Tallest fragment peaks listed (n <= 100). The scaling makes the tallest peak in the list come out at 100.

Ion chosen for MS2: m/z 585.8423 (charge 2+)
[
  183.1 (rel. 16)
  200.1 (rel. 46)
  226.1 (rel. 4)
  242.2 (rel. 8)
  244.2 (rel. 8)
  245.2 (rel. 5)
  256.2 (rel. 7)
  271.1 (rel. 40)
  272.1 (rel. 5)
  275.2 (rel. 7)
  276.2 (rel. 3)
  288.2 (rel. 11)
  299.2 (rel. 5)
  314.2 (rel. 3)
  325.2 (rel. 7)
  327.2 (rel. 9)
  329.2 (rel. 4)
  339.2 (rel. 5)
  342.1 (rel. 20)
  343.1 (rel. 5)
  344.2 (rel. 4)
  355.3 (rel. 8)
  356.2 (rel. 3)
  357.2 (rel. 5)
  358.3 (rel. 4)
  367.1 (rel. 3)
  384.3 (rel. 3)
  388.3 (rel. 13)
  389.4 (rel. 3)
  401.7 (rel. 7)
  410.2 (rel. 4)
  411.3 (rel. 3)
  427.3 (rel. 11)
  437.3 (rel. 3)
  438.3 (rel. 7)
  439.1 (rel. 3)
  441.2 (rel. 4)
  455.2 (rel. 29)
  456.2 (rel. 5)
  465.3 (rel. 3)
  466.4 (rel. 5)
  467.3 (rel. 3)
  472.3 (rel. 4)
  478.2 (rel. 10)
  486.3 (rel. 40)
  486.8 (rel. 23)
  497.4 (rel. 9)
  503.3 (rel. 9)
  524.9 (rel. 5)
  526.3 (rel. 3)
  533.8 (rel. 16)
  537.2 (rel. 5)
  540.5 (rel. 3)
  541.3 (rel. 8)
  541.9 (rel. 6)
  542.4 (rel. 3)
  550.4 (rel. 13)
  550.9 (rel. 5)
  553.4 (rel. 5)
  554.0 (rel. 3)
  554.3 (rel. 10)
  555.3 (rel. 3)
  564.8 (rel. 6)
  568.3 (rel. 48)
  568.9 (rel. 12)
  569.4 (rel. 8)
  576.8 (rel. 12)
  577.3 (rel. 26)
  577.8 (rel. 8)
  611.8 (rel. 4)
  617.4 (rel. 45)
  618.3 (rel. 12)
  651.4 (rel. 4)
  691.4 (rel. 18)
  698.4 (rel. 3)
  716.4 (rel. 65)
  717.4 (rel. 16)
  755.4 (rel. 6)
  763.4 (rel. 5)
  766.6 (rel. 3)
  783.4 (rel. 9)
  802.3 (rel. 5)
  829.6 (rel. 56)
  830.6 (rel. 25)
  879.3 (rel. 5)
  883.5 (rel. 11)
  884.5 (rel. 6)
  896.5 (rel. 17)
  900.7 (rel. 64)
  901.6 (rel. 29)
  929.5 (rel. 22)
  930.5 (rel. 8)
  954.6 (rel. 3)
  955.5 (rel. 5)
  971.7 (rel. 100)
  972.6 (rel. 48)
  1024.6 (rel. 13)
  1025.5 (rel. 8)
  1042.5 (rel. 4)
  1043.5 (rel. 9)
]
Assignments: [(275.2, "y_2+"), (388.3, "y_3+"), (503.3, "y_4+"), (617.4, "y_5+"), (716.4, "y_6+"), (829.6, "y_7+"), (900.7, "y_8+"), (971.7, "y_9+"), (550.4, "y_10++"), (200.1, "b_2+"), (271.1, "b_3+"), (342.1, "b_4+"), (455.2, "b_5+"), (554.3, "b_6+"), (783.4, "b_8+"), (896.5, "b_9+"), (1024.6, "b_10+"), (698.4, "y_6-H2O+"), (954.6, "y_9-NH3+"), (183.1, "b_2-NH3+"), (325.2, "b_4-NH3+"), (437.3, "b_5-H2O+"), (438.3, "b_5-NH3+"), (651.4, "b_7-NH3+"), (314.2, "a_4+"), (526.3, "a_6+"), (486.3, "y_9++ or y_4-NH3+"), (576.8, "precursor-H2O++"), (389.4, "y_3+ iso1"), (439.1, "b_5-NH3+ iso1"), (456.2, "b_5+ iso1"), (555.3, "b_6+ iso1"), (618.3, "y_5+ iso1"), (717.4, "y_6+ iso1"), (830.6, "y_7+ iso1"), (901.6, "y_8+ iso1"), (972.6, "y_9+ iso1"), (1025.5, "b_10+ iso1")]
Interpretation: AQAALVNDLKK
Reliability: secure, 99%
Lower-ranked matches: none
Mass error: -5.8 ppm; Protein's organism: Prymnesium parvum; Measured neutral mass: 1169.670 Da; Residues whose order the peaks leave open: none

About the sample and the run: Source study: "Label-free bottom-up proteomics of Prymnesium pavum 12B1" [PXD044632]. Biological source: Prymnesium parvum. The sample: strain: 12B1; material: lyophilized cell pellet; extract: tryptic peptides (urea/SDS lysate). Enzyme used for proteolysis: trypsin. The instrument was Orbitrap Fusion, and the fragmentation method was CID. Fragment masses are of low resolution, good to about 0.5 m/z.